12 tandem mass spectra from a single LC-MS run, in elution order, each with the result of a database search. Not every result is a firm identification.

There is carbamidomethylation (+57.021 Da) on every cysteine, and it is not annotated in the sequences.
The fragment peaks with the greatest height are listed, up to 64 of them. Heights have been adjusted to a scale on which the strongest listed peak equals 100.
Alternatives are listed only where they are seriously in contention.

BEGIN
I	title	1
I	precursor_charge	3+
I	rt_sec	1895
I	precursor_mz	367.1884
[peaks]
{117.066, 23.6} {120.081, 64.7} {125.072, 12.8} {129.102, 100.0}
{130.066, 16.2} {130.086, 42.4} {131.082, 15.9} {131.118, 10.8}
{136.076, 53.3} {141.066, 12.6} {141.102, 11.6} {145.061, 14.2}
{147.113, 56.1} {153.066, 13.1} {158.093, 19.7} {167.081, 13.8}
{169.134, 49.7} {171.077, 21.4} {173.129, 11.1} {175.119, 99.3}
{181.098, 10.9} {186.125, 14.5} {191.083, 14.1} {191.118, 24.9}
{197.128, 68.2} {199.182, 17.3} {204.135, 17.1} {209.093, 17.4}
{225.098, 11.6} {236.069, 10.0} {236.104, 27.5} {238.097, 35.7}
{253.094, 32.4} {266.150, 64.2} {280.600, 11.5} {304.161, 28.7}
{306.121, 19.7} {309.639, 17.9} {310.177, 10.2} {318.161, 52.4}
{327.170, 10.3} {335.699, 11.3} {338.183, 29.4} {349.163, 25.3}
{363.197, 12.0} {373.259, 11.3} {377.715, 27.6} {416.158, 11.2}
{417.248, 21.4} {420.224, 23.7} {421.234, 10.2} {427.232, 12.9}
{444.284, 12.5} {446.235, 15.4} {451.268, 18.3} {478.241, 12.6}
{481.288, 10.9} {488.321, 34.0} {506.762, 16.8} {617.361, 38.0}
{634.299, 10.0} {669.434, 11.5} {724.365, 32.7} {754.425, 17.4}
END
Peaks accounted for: y1 (175.12) | y4 (488.32) | y5 (617.36) | y6 (754.43) | y6^2 (377.72) | y7^2 (421.23) | y10^2 (506.76) | b2 (145.06) | y1-NH3 (158.09) | a2 (117.07)
Top hit: SGGGSHESLLR
Posterior probability: 0.98
Runners-up: nothing close
PTMs: none
Chemical formula: C44H74N16O17
Error: +1.4 ppm
Backbone bonds with an ion: 7 of 10
Precursor neutral mass: 1098.543 Da
Order taken from the database: S8-L10

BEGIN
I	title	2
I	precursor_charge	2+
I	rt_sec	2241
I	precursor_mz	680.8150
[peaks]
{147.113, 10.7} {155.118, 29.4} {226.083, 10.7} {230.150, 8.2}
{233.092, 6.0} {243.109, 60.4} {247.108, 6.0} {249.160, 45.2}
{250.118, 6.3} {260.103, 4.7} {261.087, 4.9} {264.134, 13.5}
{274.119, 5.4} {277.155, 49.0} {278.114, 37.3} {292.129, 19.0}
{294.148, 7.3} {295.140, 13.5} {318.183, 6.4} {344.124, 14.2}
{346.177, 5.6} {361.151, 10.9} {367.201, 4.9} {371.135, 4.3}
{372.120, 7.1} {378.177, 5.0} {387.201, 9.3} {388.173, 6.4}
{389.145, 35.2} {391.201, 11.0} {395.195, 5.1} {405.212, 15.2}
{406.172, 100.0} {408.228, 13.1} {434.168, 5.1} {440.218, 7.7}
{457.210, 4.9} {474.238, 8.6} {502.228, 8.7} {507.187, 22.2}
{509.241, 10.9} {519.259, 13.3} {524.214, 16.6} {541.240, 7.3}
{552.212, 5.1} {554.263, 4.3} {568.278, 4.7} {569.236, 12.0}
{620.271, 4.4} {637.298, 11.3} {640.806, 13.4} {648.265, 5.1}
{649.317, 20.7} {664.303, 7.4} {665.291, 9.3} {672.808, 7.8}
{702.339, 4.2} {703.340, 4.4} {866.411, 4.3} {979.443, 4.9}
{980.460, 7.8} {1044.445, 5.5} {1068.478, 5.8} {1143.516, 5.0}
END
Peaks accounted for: -
Top hit: unassigned
Precursor neutral mass: 1359.615 Da

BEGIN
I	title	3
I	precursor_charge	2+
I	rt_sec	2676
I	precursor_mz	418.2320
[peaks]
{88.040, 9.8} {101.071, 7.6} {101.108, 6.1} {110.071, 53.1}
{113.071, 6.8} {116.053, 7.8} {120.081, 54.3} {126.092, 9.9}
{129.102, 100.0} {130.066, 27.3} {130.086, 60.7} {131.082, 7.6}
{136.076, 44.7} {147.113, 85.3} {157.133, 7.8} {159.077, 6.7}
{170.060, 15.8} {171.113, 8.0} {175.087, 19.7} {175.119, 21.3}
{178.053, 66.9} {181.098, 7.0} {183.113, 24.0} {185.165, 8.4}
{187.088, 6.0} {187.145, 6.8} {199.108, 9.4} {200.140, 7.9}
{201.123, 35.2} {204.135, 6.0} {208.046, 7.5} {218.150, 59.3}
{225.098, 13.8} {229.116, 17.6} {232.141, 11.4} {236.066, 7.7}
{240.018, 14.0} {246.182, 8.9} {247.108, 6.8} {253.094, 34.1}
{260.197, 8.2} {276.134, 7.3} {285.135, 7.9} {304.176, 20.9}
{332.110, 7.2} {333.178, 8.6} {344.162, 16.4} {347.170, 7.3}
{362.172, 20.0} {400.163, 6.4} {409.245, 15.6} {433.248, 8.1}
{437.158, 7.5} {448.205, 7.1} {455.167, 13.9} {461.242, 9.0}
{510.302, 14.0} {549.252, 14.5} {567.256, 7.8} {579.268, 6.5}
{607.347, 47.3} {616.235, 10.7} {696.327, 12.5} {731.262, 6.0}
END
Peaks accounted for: y1 (147.11) | y2 (246.18) | y3 (409.25) | y5 (607.35) | y5^2 (304.18) | b2 (229.12) | y1-H2O (129.10) | y1-NH3 (130.09) | a2 (201.12) | int. PTY-H2O (344.16) | int. PTY (362.17) | int. PTYV (461.24) | immonium D (88.04) | immonium K (101.11) | immonium Y (136.08)
Top hit: LDPTYVK
Posterior probability: 0.75
Runners-up: another sequence or form, probability 0.25
Precursor neutral mass: 834.449 Da

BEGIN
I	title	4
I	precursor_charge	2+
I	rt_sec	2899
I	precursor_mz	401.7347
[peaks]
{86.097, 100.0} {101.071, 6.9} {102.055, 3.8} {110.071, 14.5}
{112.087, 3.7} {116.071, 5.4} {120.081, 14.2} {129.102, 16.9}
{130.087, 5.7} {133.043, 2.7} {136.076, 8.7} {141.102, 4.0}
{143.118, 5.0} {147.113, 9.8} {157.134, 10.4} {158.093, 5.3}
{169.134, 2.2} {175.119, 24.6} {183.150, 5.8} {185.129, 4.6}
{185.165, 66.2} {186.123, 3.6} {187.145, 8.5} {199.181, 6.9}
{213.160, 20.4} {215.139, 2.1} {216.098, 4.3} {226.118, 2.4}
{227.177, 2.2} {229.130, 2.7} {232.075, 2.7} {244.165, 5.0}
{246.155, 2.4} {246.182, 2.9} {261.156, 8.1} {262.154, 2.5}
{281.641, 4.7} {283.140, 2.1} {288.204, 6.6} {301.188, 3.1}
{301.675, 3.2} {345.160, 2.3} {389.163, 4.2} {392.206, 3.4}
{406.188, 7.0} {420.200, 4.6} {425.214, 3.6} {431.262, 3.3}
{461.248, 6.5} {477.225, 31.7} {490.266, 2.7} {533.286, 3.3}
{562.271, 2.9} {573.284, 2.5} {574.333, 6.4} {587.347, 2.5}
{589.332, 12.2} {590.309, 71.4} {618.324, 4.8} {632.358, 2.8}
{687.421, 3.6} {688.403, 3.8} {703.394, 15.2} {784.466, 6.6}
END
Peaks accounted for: y1 (175.12) | y2 (246.16) | y3 (406.19) | y4 (477.23) | y5 (590.31) | y6 (703.39) | b2 (213.16) | y1-NH3 (158.09) | y2-NH3 (229.13) | y3-NH3 (389.16) | y5-NH3 (573.28) | a2 (185.17) | int. LA-CO (157.13) | int. LA (185.13) | int. LL-CO (199.18) | int. LL (227.18) | int. AC (232.08) | int. LAC (345.16) | immonium L/I (86.10) | immonium R-NH3 (112.09) | immonium C(cam) (133.04)
Top hit: VLLACAR
Posterior probability: 0.95
Runners-up: nothing close
PTMs: only the fixed ones
Chemical formula: C34H63N11O9S
Error: +2.2 ppm
Backbone bonds with an ion: 6 of 6
Precursor neutral mass: 801.455 Da
Order taken from the database: none

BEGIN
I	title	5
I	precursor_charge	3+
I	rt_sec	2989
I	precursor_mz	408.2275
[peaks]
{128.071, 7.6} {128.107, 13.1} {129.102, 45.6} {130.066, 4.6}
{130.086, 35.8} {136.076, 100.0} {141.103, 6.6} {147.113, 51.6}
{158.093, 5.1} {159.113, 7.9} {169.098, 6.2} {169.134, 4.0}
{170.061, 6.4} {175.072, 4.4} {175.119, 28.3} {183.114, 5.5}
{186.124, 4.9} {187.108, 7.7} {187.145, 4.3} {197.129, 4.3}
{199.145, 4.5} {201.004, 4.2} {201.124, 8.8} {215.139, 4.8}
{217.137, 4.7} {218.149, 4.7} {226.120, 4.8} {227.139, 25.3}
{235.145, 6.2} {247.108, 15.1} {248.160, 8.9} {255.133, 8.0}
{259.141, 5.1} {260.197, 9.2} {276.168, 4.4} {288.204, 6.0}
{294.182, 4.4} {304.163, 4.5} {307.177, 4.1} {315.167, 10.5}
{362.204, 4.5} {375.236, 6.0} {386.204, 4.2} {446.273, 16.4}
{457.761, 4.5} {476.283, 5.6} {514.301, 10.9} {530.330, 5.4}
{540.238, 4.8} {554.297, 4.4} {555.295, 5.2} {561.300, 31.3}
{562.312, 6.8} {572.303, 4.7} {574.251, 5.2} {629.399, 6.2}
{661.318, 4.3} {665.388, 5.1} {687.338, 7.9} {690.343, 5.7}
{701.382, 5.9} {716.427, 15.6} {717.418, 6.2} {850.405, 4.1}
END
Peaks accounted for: y1 (147.11) | y2 (260.20) | y5 (665.39) | y9^2 (555.30) | y1-H2O (129.10) | y1-NH3 (130.09) | a2 (201.12) | immonium Y (136.08)
Top hit: LDSNKLEYLK
Posterior probability: 0.70
Runners-up: another sequence or form, probability 0.30
Precursor neutral mass: 1221.661 Da

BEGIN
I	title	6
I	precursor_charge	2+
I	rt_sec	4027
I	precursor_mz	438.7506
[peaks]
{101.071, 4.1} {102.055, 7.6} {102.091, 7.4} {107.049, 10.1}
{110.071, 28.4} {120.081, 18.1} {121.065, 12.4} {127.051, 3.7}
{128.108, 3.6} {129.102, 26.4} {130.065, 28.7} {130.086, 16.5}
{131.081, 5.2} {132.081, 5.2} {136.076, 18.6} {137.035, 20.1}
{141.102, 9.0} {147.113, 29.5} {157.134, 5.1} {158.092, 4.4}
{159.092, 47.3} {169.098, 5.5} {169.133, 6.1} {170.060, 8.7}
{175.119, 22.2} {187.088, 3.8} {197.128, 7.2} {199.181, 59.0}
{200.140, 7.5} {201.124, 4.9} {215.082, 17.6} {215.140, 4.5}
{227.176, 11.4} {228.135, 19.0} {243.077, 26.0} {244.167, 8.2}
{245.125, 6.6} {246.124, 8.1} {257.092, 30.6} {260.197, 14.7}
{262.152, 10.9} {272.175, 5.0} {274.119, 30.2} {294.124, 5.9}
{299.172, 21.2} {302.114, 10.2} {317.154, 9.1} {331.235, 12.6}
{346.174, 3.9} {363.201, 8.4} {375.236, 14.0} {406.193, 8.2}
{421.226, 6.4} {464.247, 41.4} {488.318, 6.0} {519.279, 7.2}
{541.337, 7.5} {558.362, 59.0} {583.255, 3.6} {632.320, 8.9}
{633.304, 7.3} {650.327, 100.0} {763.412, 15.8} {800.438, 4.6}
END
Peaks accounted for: y1 (175.12) | y2 (262.15) | y3 (363.20) | y4 (464.25) | y5 (650.33) | y6 (763.41) | b2 (227.18) | y1-NH3 (158.09) | y2-NH3 (245.13) | y3-NH3 (346.17) | y5-H2O (632.32) | y5-NH3 (633.30) | y5-NH3^2 (317.15) | a2 (199.18) | immonium W (159.09)
Top hit: LLWTTSR
Posterior probability: 0.95
Runners-up: nothing close
PTMs: none
Chemical formula: C40H65N11O11
Error: +0.2 ppm
Backbone bonds with an ion: 6 of 6
Precursor neutral mass: 875.487 Da
Order taken from the database: none

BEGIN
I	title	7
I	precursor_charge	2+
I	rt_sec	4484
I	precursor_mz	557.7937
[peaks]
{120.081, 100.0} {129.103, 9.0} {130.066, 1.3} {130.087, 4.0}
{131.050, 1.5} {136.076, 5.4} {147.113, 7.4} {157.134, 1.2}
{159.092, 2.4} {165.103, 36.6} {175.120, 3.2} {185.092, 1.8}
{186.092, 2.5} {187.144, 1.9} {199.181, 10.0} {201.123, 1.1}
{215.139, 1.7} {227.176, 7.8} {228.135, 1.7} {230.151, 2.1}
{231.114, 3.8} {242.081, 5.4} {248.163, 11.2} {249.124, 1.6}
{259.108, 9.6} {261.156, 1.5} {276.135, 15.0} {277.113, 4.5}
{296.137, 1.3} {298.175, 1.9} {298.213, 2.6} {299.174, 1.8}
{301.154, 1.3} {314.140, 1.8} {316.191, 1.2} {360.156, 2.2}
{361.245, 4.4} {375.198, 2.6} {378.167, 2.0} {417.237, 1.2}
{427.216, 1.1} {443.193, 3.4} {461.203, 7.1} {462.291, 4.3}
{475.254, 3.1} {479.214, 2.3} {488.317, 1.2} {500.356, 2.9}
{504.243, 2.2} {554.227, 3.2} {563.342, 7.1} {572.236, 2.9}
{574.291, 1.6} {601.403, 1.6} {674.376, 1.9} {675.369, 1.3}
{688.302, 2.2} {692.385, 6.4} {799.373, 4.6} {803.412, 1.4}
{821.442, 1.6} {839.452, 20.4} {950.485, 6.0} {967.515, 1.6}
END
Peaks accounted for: y1 (147.11) | y2 (248.16) | y3 (361.25) | y4 (462.29) | y5 (563.34) | y6 (692.39) | y7 (839.45) | y8 (967.52) | b2 (276.14) | y1-H2O (129.10) | y1-NH3 (130.09) | y2-H2O (230.15) | y6-H2O (674.38) | y7-H2O (821.44) | y8-NH3 (950.49) | y8-H2O^2 (475.25) | b2-NH3 (259.11) | int. TI-CO (187.14) | int. TI (215.14) | int. FET-H2O (360.16) | int. FET (378.17) | int. TTIT (417.24) | int. FETT (479.21) | immonium F (120.08)
Top hit: FQFETTITK
Posterior probability: 0.99
Runners-up: nothing close
PTMs: none
Chemical formula: C52H79N11O16
Error: +2.0 ppm
Backbone bonds with an ion: 8 of 8
Precursor neutral mass: 1113.573 Da
Order taken from the database: none

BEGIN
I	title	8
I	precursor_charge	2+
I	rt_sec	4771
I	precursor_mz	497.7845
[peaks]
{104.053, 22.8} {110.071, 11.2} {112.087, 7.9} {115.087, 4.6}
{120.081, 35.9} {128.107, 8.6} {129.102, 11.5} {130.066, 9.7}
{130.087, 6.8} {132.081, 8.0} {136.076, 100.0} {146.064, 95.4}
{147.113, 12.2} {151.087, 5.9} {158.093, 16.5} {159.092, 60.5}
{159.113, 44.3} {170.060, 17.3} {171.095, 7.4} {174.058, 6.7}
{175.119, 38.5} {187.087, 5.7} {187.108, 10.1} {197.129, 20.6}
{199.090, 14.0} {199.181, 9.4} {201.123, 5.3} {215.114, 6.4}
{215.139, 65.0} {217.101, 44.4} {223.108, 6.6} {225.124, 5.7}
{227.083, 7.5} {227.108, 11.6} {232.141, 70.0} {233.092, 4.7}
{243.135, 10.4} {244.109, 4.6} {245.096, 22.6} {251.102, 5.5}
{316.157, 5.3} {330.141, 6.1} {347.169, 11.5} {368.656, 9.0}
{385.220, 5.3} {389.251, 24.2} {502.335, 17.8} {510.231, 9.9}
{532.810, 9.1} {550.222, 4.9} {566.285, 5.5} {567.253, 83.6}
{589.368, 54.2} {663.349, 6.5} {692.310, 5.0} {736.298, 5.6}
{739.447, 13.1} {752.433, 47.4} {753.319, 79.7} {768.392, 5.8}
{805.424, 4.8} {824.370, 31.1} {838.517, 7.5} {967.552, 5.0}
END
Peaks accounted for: y1 (175.12) | y3 (389.25) | y4 (502.34) | y5 (589.37) | y6 (752.43) | b2 (243.14) | y1-NH3 (158.09) | b2-H2O (225.12) | a2 (215.14) | immonium R-NH3 (112.09) | immonium Y (136.08)
Top hit: ELYSITLR
Posterior probability: 0.85
Runners-up: another sequence or form, probability 0.15
PTMs: none
Chemical formula: C45H75N11O14
Error: +5.0 ppm
Backbone bonds with an ion: 5 of 7
Precursor neutral mass: 993.554 Da
Order taken from the database: E1-L2, T6-L7

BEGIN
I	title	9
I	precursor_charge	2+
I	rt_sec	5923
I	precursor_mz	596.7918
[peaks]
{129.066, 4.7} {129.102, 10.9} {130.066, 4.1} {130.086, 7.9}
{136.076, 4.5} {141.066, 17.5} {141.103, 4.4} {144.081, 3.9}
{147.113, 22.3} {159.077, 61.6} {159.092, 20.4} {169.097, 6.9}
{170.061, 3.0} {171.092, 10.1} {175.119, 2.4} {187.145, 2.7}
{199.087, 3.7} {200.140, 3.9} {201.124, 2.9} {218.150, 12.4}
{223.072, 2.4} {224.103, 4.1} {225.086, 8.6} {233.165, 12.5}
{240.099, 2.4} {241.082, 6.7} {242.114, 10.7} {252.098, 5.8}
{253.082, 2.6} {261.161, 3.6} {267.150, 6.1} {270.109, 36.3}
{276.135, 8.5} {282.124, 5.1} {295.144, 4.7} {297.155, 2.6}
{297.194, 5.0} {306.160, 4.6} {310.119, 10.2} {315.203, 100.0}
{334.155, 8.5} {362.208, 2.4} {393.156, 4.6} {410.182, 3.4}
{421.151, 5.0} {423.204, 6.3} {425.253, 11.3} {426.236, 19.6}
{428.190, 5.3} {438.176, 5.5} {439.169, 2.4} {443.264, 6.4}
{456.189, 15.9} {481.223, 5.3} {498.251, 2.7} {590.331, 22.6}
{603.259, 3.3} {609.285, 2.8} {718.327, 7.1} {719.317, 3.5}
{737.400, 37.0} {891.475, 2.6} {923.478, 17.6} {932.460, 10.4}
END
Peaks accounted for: -
Top hit: no peptide assigned
Precursor neutral mass: 1191.569 Da

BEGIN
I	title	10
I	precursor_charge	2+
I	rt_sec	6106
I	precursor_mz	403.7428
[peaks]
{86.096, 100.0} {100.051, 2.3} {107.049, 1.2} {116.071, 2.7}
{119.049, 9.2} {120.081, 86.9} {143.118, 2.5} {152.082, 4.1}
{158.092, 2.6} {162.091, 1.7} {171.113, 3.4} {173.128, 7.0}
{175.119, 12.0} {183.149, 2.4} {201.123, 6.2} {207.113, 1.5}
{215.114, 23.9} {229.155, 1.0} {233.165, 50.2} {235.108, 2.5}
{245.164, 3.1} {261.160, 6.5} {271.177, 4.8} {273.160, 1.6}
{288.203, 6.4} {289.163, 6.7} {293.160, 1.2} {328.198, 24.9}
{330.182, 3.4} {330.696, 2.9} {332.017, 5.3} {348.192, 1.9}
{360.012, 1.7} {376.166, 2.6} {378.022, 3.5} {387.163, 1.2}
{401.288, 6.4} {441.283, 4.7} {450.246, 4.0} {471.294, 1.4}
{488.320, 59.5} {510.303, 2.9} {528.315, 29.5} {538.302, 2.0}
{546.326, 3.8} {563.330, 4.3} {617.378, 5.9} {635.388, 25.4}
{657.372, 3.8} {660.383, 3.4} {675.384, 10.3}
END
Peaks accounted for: -
Top hit: no confident match
Precursor neutral mass: 805.471 Da

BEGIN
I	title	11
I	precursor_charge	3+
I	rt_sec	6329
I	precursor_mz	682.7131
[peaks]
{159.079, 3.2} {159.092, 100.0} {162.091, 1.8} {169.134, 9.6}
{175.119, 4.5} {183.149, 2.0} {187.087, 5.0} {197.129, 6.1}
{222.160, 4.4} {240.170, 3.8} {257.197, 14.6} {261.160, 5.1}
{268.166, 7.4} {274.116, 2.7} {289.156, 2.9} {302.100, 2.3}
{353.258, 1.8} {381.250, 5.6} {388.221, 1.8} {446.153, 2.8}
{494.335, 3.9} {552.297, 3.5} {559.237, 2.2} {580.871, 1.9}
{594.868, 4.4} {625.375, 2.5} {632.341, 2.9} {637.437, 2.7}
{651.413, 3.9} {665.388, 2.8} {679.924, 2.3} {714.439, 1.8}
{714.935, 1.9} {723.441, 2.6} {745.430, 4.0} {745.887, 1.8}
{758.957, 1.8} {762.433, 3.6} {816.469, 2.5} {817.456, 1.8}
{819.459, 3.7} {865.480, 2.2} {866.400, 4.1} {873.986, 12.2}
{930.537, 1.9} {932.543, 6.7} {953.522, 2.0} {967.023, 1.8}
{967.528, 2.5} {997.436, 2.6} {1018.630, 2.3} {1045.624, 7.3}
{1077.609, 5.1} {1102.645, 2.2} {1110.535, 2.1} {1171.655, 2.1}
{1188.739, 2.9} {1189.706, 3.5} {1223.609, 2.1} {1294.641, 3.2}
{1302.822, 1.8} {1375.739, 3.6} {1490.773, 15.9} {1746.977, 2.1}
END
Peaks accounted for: -
Top hit: no reliable match
Precursor neutral mass: 2045.117 Da

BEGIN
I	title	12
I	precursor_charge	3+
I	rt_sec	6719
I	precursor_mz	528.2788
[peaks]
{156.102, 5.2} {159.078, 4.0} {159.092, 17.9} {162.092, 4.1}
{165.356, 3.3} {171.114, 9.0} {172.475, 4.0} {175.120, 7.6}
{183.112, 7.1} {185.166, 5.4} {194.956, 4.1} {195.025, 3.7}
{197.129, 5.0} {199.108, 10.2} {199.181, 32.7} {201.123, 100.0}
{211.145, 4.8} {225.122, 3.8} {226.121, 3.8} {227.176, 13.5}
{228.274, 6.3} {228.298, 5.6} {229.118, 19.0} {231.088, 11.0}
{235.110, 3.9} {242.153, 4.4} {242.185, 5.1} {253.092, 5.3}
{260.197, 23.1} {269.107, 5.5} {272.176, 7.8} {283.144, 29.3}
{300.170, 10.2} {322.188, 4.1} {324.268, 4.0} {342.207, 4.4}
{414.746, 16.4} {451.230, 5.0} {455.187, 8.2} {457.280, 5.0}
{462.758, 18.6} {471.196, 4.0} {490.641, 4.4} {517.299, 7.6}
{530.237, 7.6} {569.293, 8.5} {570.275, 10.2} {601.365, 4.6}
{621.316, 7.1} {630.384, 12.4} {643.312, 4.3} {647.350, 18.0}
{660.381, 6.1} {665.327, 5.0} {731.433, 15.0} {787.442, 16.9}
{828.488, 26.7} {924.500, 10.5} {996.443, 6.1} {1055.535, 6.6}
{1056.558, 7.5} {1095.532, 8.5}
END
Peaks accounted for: y2 (260.20) | y5 (601.37) | y6 (787.44) | y7 (924.50) | y7^2 (462.76) | y8 (1055.54) | y9^2 (621.32) | b2 (229.12) | b3 (342.21) | y2-H2O (242.19) | a2 (201.12) | int. WMH (455.19) | immonium W (159.09)
Top hit: DLIWMHWQNVLK
Posterior probability: 0.98
Runners-up: nothing close
PTMs: none
Chemical formula: C75H111N19O17S
Error: +1.2 ppm
Backbone bonds with an ion: 7 of 11
Precursor neutral mass: 1581.815 Da
Order taken from the database: D1-L2, Q8-V10, L11-K12

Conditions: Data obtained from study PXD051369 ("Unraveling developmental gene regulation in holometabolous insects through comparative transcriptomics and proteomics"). This one is from Bombyx mori. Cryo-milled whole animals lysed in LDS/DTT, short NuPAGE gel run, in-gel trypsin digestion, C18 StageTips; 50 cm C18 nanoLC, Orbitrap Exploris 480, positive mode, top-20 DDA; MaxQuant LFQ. Recorded for this sample: material: whole animal; time: egg, freshly laid (white); stage: egg. The protease used was trypsin. MS instrument: Orbitrap Exploris 480 | fragmentation: HCD.